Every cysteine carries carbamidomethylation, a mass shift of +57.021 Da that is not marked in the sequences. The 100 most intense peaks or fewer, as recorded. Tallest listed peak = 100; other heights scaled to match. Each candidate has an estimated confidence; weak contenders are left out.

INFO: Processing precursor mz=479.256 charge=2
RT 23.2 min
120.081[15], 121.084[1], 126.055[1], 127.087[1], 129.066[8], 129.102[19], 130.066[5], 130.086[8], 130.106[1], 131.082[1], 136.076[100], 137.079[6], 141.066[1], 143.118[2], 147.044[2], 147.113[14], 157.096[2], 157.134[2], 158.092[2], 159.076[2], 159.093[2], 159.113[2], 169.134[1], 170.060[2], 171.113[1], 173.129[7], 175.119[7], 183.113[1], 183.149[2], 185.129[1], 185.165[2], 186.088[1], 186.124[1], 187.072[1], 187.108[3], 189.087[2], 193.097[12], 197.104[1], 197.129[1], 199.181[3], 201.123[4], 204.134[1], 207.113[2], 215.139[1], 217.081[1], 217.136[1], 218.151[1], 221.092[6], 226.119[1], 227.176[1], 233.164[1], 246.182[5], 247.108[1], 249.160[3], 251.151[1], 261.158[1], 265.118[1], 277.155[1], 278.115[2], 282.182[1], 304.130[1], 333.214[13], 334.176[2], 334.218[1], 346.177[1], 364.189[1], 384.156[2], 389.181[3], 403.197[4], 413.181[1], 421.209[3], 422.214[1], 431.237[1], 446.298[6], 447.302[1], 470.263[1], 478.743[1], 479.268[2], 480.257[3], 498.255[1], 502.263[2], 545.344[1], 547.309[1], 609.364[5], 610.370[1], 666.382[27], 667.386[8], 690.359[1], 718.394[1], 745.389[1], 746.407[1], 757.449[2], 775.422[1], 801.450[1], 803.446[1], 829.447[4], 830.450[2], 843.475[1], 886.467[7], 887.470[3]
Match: AGYGYISVK
Est. probability: 99%
Modified residues: none
Molecular formula: C45H68N10O13
Theoretical neutral mass: 956.4967 Da
Backbone bonds with an ion: 8 of 8
Precursor neutral mass: 956.497 Da
Order not fixed by the main ion series: none
Peaks accounted for:
- 129.066: b2
- 129.102: y1-H2O
- 130.086: y1-NH3
- 130.106: y1-H2O isotope
- 136.076: Imm-Y
- 137.079: Imm-Y isotope
- 147.113: y1
- 159.113: int. SV-CO
- 173.129: int. IS-CO
- 183.113: int. IS-H2O
- 187.108: int. SV
- 193.097: int. GY-CO
- 201.123: int. IS
- 215.139: y4-NH3++
- 221.092: int. GY
- 246.182: y2
- 249.160: int. YI-CO
- 277.155: int. YI
- 278.115: int. GYG
- 333.214: y3
- 334.176: int. GYI
- 334.218: y3 isotope
- 346.177: int. YIS-H2O
- 364.189: int. YIS
- 384.156: int. YGY
- 421.209: int. GYIS
- 422.214: int. GYIS isotope
- 446.298: y4
- 447.302: y4 isotope
- 609.364: y5
- 610.370: y5 isotope
- 666.382: y6
- 667.386: y6 isotope
- 829.447: y7
- 830.450: y7 isotope
- 886.467: y8
- 887.470: y8 isotope

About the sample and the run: The proteins were cleaved with trypsin. Instrument: Q Exactive HF (fragmentation by HCD).